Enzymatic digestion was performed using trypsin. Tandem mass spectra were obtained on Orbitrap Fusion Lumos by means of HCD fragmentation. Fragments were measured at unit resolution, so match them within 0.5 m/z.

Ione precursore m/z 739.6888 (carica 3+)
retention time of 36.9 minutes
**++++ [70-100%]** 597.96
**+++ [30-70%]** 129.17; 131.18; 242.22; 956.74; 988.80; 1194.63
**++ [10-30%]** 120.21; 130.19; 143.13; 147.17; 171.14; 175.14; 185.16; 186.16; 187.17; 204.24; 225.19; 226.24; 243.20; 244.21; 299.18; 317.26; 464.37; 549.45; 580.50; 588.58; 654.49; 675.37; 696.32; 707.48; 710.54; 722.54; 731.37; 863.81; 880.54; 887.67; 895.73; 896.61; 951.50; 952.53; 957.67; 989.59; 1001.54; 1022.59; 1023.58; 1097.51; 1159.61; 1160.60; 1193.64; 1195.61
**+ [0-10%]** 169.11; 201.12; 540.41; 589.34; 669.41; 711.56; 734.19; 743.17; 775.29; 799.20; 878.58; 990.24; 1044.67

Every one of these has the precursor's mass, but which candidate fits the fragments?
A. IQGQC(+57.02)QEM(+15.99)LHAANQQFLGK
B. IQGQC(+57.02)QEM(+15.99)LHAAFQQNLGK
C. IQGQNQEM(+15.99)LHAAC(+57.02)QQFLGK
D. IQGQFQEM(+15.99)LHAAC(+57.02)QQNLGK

Candidate C, IQGQNQEM(+15.99)LHAAC(+57.02)QQFLGK. The b and y ion matches total 8 for A, 7 for B, 18 for C and 8 for D.

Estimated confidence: 99%
Matched peaks: 147.17 is y1, 204.24 is y2, 317.26 is y3, 464.37 is y4, 880.54 is y7, 951.50 is y8, 1022.59 is y9, 1159.61 is y10, 580.50 is y10 2+, 710.54 is y12 2+, 597.96 is y15 3+, 988.80 is y17 2+, 242.22 is b2, 299.18 is b3, 129.17 is y1-H2O, 186.16 is y2-H2O, 225.19 is b2-NH3, 669.41 is b6 or b12 2+, 120.21 is F immonium, 952.53 is y8 13C, 1023.58 is y9 13C, 1160.60 is y10 13C